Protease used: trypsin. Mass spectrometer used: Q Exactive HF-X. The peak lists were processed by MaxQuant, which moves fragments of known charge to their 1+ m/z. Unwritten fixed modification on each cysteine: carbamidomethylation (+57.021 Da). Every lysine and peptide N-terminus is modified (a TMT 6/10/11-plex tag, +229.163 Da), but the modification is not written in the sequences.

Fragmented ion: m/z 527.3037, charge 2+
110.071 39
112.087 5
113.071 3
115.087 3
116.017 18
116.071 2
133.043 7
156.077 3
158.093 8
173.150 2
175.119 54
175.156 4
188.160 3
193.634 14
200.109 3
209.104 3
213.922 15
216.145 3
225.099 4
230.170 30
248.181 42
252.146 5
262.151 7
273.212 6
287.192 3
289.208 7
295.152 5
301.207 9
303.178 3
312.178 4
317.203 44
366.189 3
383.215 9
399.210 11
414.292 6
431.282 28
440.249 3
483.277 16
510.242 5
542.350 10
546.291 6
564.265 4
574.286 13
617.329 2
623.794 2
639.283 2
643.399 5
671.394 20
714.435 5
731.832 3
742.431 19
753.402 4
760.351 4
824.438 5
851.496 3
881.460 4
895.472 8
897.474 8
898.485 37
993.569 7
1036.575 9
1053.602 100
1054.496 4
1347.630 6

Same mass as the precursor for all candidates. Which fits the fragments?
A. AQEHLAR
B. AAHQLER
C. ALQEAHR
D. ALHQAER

It's C: ALQEAHR. Matching the b and y ions to the spectrum gives 4 for A, 4 for B, 10 for C and 5 for D.

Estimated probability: 98%
What each peak is: precursor+ 1053.602, y1+ 175.119, Imm-H 110.071, intact tag 230.170, b4+ 671.394, b5+ 742.431, b3+ 542.350, y3+ 383.215, b1+ 301.207, y1-NH3+ 158.093, b2+ 414.292, a1+ 273.212, y2-NH3+ 295.152, Imm-R-NH3 112.087, a4+ 643.399, a5+ 714.435, y2+ 312.178, y6+ 753.402, b6++ 440.249, y3-NH3+ 366.189